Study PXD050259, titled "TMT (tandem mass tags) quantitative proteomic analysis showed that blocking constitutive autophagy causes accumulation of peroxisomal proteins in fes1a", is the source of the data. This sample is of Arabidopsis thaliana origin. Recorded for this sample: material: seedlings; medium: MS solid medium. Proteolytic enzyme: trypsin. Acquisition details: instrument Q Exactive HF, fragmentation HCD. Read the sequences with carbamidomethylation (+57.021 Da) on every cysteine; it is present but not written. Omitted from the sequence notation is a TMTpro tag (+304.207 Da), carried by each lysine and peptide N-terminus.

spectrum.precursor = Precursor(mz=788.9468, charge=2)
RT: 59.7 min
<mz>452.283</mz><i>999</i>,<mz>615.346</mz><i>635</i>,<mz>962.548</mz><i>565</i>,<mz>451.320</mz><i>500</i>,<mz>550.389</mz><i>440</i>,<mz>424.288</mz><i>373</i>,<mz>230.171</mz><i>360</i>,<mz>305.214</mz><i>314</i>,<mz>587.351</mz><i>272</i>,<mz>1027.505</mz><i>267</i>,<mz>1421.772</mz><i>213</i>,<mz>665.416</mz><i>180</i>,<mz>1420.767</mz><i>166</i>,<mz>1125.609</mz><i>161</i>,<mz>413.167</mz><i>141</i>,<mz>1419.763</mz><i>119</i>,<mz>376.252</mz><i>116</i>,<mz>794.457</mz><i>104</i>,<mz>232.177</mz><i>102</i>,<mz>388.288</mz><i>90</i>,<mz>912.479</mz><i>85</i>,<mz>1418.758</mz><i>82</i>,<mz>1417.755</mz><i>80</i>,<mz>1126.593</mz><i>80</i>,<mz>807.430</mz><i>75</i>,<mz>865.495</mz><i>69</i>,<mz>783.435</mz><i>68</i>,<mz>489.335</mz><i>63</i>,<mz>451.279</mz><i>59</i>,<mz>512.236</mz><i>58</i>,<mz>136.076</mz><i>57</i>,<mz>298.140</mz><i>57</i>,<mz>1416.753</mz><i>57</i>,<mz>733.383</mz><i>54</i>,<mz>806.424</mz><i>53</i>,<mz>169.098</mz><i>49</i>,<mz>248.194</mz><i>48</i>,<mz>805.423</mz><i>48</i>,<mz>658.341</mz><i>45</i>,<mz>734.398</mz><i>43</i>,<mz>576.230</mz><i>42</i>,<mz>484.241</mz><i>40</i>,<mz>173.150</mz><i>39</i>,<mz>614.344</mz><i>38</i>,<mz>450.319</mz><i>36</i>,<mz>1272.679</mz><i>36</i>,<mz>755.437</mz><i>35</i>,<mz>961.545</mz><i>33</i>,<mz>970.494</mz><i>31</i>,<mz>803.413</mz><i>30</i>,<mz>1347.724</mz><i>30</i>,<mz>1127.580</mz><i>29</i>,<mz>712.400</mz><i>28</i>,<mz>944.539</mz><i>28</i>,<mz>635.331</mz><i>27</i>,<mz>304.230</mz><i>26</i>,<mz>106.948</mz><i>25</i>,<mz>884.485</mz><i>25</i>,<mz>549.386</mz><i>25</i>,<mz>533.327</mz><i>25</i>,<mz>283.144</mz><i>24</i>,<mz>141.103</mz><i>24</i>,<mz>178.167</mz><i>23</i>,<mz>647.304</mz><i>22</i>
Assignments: 451.320 -> y1 +K | 550.389 -> y2 +V | 665.416 -> y3 +D | 794.457 -> y4 +E | 865.495 -> y5 +A | 962.548 -> y6 +P | 1125.609 -> y7 +Y | 452.283 -> b1 +F | 615.346 -> b2 +Y | 712.400 -> b3 +P | 783.435 -> b4 +A | 912.479 -> b5 +E | 1027.505 -> b6 +D | 944.539 -> y6-18 | 424.288 -> a1 | 587.351 -> a2 | 755.437 -> a4 | 884.485 -> a5 | 141.103 -> int. PA-28 | 169.098 -> int. PA | 298.140 -> int. PAE | 413.167 -> int. PAED | 512.236 -> int. PAEDV | 136.076 -> imm(Y) | 305.214 -> cleaved tag
Sequence: FYPAEDVK (99%)
PTMs: only the fixed ones
Molecular formula: C62[13C]14H115N11[15N]4O20
Monoisotopic mass: 1575.8794 Da
Backbone bonds with an ion: 7 of 7
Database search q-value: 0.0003
Order not shown by the fragments: none